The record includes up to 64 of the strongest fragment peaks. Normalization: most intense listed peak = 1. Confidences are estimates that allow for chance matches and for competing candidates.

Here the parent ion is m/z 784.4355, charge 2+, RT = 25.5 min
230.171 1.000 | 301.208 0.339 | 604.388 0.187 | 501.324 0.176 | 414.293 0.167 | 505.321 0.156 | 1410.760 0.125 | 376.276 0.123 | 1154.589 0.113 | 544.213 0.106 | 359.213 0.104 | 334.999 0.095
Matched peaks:
376.28 y1 +K(tmt)
505.32 y2 +E
604.39 y3 +V
1154.59 y9
301.21 b1 +(tmt)-A
414.29 b2 +L
501.32 b3 +S
230.17 cleaved tag
Proposed sequence: (tmt)-ALSAGGYDVEK(tmt) [99%]
Elemental formula: C64[13C]8H116N14[15N]2O22
Theoretical neutral mass: 1566.8659 Da
Mass error: -6.0 ppm
Bond coverage: 6 of 10
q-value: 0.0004
Observed mass: 1566.856 Da

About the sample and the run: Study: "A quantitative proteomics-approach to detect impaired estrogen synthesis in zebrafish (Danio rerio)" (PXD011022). The sample was prepared from Danio rerio. Recorded for this sample: material: testis; time: 21 days exposure. Proteins were proteolysed with trypsin. Acquisition instrument: Q Exactive.